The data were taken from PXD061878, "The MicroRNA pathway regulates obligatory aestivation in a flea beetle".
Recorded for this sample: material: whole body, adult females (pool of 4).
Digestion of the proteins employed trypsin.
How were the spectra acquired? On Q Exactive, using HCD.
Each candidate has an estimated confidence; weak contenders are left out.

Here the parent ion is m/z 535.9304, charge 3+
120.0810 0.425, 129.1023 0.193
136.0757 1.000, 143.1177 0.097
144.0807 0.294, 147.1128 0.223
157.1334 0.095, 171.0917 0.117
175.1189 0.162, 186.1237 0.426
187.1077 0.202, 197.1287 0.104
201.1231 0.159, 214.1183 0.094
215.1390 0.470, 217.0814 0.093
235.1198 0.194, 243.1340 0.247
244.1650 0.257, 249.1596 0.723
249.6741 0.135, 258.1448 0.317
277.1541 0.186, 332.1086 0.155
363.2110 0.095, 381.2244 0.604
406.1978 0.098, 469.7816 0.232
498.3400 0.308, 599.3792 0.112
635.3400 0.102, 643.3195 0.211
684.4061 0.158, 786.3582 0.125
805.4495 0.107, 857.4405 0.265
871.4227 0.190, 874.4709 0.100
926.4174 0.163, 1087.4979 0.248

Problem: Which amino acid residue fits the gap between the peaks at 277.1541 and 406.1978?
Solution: That is a gap of 129.0437, so it matches glutamate (E) (residue mass 129.0426).

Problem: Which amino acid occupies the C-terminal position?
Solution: That is lysine (K).

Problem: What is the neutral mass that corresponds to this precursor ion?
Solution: 1604.769 Da [(m/z − 1.00728) × 3].

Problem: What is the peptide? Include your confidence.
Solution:
1) YIEISEDIFDPHK 99%

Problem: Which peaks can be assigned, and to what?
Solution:
147.1128: y1 +K
381.2244: y3 +PH
643.3195: y5 +FD
871.4227: y7 +DI
1087.4979: y9 +SE
277.1541: b2 +YI
406.1978: b3 +E
129.1023: y1-H2O
363.2110: y3-H2O
249.1596: a2
201.1231: int(IS)
215.1390: int(IE-CO)
217.0814: int(SE)
235.1198: int(PH)
243.1340: int(IE)
332.1086: int(SED)
120.0810: imm(F)
136.0757: imm(Y)

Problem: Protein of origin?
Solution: CRAL-TRIO domain-containing protein (PSYICH_LOCUS9065, A0A9P0CRS5), residues 121 to 133.

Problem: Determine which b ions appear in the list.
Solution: b2 and b3.

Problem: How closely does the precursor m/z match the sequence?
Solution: Against the calculated m/z of 535.9314, the error is -1.8 ppm.